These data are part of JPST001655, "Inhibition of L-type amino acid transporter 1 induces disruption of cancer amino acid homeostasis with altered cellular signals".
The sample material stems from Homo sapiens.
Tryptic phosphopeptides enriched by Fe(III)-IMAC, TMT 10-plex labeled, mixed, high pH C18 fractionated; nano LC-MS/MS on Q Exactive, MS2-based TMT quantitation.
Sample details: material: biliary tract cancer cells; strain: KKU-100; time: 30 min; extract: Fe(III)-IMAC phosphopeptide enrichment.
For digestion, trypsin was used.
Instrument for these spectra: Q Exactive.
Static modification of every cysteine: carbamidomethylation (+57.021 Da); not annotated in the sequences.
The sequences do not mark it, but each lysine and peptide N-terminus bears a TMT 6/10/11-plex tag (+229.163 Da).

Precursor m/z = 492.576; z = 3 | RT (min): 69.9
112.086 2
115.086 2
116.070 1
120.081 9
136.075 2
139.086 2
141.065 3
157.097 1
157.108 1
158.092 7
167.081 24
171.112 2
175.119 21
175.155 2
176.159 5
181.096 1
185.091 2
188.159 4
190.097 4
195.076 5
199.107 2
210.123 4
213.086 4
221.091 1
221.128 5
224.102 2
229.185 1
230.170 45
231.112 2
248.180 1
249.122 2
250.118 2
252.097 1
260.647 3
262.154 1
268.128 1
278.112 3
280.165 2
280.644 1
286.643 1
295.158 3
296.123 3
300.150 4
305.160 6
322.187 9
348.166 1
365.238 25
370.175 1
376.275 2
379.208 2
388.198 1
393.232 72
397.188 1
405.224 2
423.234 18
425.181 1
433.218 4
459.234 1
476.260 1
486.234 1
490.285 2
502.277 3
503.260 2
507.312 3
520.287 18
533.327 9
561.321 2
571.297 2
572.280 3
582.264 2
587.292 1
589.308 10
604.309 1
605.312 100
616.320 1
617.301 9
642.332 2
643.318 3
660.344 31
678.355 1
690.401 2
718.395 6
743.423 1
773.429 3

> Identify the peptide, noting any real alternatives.
YPDIAS[Phospho]PTFR - firm

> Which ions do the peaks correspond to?
mz,ion
112.086,R-NH3 immonium
120.081,F immonium
136.075,Y immonium
157.108,y1-H2O
158.092,y1-NH3
171.112,internal PT-CO
175.119,y1
181.096,internal PT-H2O
185.091,internal PD-CO
199.107,internal PT
213.086,internal PD
221.128,internal TF-CO
230.170,intact tag
231.112,internal TF-H2O
249.122,internal TF
260.647,y4++
295.158,y5-H3PO4++
305.160,y2-NH3
322.187,y2
365.238,a1
393.232,b1
405.224,y3-H2O
423.234,y3
490.285,b2
502.277,y4-H2O
503.260,y4-NH3
520.287,y4
589.308,y5-H3PO4
605.312,b3
660.344,y6-H3PO4
690.401,a4
718.395,b4
773.429,y7-H3PO4